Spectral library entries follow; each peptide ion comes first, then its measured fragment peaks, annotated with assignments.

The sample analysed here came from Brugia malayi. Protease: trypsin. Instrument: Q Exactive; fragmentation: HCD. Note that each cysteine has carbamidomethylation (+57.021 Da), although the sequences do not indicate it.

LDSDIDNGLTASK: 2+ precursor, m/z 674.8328
101.07	16
110.07	21
120.08	13
127.09	12
129.10	60 = y1-H2O
130.09	25 = y1-NH3
136.08	34
147.11	34 = y1
155.08	14
157.06	16
157.10	13
171.11	14 = internal GL
173.13	20
183.11	52
183.15	13
185.06	17 = internal DS-H2O
187.14	18 = internal LT-CO
201.12	100 = a2
203.07	17 = internal DS
215.14	14 = internal LT
216.13	15 = y2-H2O
229.12	81 = b2
230.08	14 = internal DN
234.14	56 = y2
240.13	13
287.10	24 = internal DNG
300.08	18 = internal DSD-H2O
305.18	21 = y3
314.21	14
318.09	14 = internal DSD
406.23	33 = y4
413.17	20 = b4-H2O
431.18	31 = b4
576.33	14 = y6
665.82	12 = prec-H2O(2+)
690.38	28 = y7
805.40	76 = y8
918.49	28 = y9
1033.51	15 = y10
1120.54	36 = y11
Probability: 0.99

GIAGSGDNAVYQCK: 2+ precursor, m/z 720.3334
101.07	6 = Imm-Q
110.07	7
127.05	6 = internal GS-H2O
129.07	13 = internal AG
129.10	23 = y1-H2O
130.09	14 = y1-NH3
133.04	8 = Imm-C(cam)
136.08	25 = Imm-Y
141.07	6
143.12	100 = a2
145.06	9 = internal GS
147.11	16 = y1
171.11	35 = b2
173.13	21
181.10	9
186.09	6 = internal NA
197.13	5
230.08	9 = internal DN
242.15	7 = b3
255.11	5
272.10	6
289.10	7 = internal QC
289.13	10 = y2-H2O
290.12	8 = y2-NH3
292.13	11 = internal YQ
307.14	48 = y2
358.13	6 = internal GDNA
358.21	5
417.19	16 = y3-H2O
418.17	20 = y3-NH3
435.20	14 = y3
467.15	6
598.26	38 = y4
635.28	14 = y12(2+)
697.33	16 = y5
768.37	8 = y6
882.41	7 = y7
1054.46	14 = y9
1141.49	7 = y10
1198.51	10 = y11
Probability: 0.99

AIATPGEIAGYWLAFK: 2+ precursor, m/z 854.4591
102.05	9 = Imm-E
110.07	21
120.08	41 = Imm-F
127.09	16 = internal PG-CO
129.10	16 = y1-H2O
130.06	10
130.09	14 = y1-NH3
136.08	44 = Imm-Y
145.10	10 = internal AT-CO
147.11	17 = y1
155.08	38 = internal PG
157.13	100 = a2
159.09	45 = Imm-W
169.10	9
173.09	31 = internal AT
173.13	9
185.13	91 = b2
201.12	9
226.12	10
232.14	12
256.13	10 = internal TPG
256.16	34 = b3
284.12	45 = internal PGE
294.18	18 = y2
312.19	11
357.21	24 = b4
365.22	15 = y3
369.21	11
397.21	15 = internal PGEI
449.18	11
548.25	9
664.38	9 = y5
676.35	38 = y12(2+)
726.88	21 = y13(2+)
845.45	10 = prec-H2O(2+)
884.47	13 = y7
955.50	23 = y8
1068.59	9 = y9
1254.65	12 = y11
1351.70	67 = y12
Probability: 0.99

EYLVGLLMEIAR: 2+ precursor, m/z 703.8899
102.05	15 = a1
104.05	10 = Imm-M
110.07	36
120.08	62
129.10	15
130.06	11
130.09	11
136.07	89 = Imm-Y
143.12	12
147.11	10
158.09	11 = y1-NH3
159.09	18
169.13	15
175.12	36 = y1
185.16	20 = internal LV-CO
197.13	9
199.18	10
201.12	16
202.09	9
204.13	10
213.16	11 = internal LV
215.14	10
229.12	9
229.13	9 = y2-NH3
247.11	33
249.16	9
261.09	13 = internal ME
265.12	100 = a2
275.10	10 = b2-H2O
284.19	15 = internal GLL
293.11	55 = b2
359.24	12 = y3
388.18	18 = b3-H2O
406.19	21 = b3
544.27	15 = b5-H2O
619.32	20 = y5
732.40	37 = y6
902.51	89 = y8
1001.58	41 = y9
1114.65	9 = y10
Probability: 0.99

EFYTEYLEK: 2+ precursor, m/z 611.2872
102.06	8 = a1
119.05	9
120.08	27 = Imm-F
129.10	13 = y1-H2O
130.09	9 = y1-NH3
136.08	100 = Imm-Y
143.08	5
147.11	13 = y1
169.13	16
173.13	9
178.09	8
186.09	6
197.13	12
201.12	5
215.14	6 = internal LE-CO
223.11	15
231.10	8 = internal TE
231.11	13
233.09	8
243.13	9 = internal LE
247.11	7 = internal YT-H2O
249.12	14 = a2
251.10	11
258.14	8 = y2-H2O
260.20	6
265.12	7 = internal YT
268.17	12
272.12	5
276.16	5 = y2
346.18	9
389.24	5 = y3
468.25	6
531.31	5
552.30	7 = y4
681.35	6 = y5
727.43	25
782.39	11 = y6
857.48	5
945.46	7 = y7
970.57	6
Probability: 0.99

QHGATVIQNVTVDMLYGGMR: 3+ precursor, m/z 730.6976
101.07	24 = a1
104.05	16 = Imm-M
110.07	28 = Imm-H
120.08	22
129.10	20
130.09	15
136.08	28 = Imm-Y
141.10	17
147.11	16
156.10	15
159.09	14
173.13	21 = internal TV-CO
175.12	19 = y1
181.06	14
183.11	17 = internal TV-H2O
199.18	12
200.14	13
201.12	100 = internal TV
220.12	13
221.10	15
226.08	15
228.13	25
248.11	22 = b2-H2O
249.10	29 = b2-NH3
262.14	18
296.09	16
306.12	16 = b3-NH3
313.11	13
316.15	15 = internal TVD
420.20	25 = y4
460.19	26
576.29	19 = b6-H2O
583.26	28 = y5
594.30	30 = b6
696.35	15 = y6
707.38	18 = b7
827.39	26 = y7
942.41	29 = y8
1041.48	18 = y9
1142.53	31 = y10
Probability: 0.99